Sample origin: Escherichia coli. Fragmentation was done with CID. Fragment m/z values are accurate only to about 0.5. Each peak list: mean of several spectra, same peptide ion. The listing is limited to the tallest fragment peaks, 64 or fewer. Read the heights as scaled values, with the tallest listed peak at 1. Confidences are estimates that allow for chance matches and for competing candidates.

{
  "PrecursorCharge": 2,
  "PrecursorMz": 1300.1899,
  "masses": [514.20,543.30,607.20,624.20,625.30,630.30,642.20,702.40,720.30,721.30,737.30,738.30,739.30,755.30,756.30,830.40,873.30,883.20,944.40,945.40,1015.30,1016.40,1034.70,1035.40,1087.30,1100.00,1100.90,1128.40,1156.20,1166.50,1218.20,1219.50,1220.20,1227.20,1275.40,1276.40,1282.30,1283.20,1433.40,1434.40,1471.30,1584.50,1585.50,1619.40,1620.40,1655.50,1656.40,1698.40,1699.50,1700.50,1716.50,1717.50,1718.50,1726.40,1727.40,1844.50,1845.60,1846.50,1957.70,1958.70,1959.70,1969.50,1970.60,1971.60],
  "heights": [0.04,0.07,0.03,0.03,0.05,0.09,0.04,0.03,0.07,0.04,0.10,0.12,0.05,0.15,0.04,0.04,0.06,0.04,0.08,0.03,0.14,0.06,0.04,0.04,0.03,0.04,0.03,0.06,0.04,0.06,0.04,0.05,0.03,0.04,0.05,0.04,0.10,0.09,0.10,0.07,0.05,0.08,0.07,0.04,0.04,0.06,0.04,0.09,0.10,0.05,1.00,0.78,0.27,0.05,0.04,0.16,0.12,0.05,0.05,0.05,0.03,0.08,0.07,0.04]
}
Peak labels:
y17 1716.50
y17 iso1 1717.50
y18 1844.50
b7 755.30
y10 1015.30
b7-NH3 738.30
y18 iso1 1845.60
b7-H2O 737.30
y17-NH3 1699.50
y14 1433.40
y6 630.30
b15 1584.50
y9 944.40
y5 543.30
y14 iso1 1434.40
b15 iso1 1585.50
y8 873.30
b11 1166.50
y11 1128.40
y10 iso1 1016.40
b16 1655.50
b6-NH3 625.30
y12 1275.40
y17-NH3 iso1 1700.50
b7-NH3 iso1 739.30
b7 iso1 756.30
y21 2+ 1100.00
b5 514.20
b6 642.20
b8 883.20
y12 iso1 1276.40
b16 iso1 1656.40
b6-H2O 624.20
y9 iso1 945.40
Match: GSQQLQLKPGESAFIAANESPVTVK 0.99
PTMs: none
Chemical formula: C114H187N31O38
Calculated monoisotopic mass: 2598.3653 Da
Species: Escherichia coli
Order not shown by the fragments: G1-Q4, P9-E11, S12-A13, N18-E19, P21-K25